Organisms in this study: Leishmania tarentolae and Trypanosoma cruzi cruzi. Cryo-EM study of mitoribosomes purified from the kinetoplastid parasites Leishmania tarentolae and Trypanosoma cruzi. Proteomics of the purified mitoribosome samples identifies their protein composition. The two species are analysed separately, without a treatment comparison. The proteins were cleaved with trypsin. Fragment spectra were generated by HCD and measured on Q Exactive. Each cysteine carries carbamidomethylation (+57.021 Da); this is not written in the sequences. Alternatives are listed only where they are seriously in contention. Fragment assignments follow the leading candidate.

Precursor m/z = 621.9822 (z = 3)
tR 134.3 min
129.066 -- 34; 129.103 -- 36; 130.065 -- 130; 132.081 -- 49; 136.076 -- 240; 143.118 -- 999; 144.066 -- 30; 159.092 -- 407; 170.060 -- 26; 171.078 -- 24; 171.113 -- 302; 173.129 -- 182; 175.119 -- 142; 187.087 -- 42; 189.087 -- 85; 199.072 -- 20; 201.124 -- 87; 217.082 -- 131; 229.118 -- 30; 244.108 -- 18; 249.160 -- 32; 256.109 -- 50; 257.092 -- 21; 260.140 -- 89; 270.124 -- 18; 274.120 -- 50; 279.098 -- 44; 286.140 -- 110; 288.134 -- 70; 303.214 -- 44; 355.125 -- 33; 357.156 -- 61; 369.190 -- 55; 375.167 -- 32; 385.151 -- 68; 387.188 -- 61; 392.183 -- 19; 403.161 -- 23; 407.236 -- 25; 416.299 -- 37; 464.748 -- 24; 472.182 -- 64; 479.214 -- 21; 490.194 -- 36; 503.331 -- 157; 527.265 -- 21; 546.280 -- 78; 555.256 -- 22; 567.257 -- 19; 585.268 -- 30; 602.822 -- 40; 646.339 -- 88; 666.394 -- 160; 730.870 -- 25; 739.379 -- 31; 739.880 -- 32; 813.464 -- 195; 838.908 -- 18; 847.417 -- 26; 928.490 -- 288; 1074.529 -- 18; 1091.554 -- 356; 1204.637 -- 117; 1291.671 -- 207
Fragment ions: 175.119 (y1+ +R); 303.214 (y2+ +K); 416.299 (y3+ +L); 503.331 (y4+ +S); 666.394 (y5+ +Y); 813.464 (y6+ +F); 407.236 (y6++); 928.490 (y7+ +D); 464.748 (y7++); 1091.554 (y8+ +Y); 546.280 (y8++); 1204.637 (y9+ +L); 602.822 (y9++); 1291.671 (y10+ +S); 646.339 (y10++); 739.379 (y11++ +W); 847.417 (y13++ +DT); 171.113 (b2+ +GL); 286.140 (b3+ +D); 387.188 (b4+ +T); 1074.529 (y8-NH3+); 730.870 (y11-NH3++); 838.908 (y13-NH3++); 555.256 (b5-H2O+); 143.118 (a2+); 173.129 (SL-CO internal); 189.087 (DT-CO internal); 199.072 (DT-H2O internal); 201.124 (SL internal); 217.082 (DT internal); 229.118 (LD internal); 256.109 (WS-H2O internal); 260.140 (TW-CO internal); 270.124 (TW-H2O internal); 274.120 (WS internal); 279.098 (YD internal); 288.134 (TW internal); 357.156 (TWS-H2O internal); 375.167 (TWS internal); 385.151 (DTW-H2O internal); 392.183 (LYD internal); 403.161 (DTW internal); 479.214 (SLYD internal); 490.194 (DTWS internal); 136.076 (imm. Y); 159.092 (imm. W); 739.880 (y11++ isotope)
Candidate sequences:
1. GLDTWSLYDFYSLKR - confident
Modified residues: none
Elemental formula: C88H126N20O25
Calculated monoisotopic mass: 1862.9203 Da
Share of listed intensity explained: 89%
Bond coverage: 13 of 14
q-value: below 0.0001
From protein: Pentacotripeptide-repeat region of PRORP domain-containing protein (LtaPh_1616300, A0A640KE88)
Protein positions: 350-364
Protein's organism: Leishmania tarentolae
Neutral mass: 1862.925 Da
Residues whose order the peaks leave open: G1-L2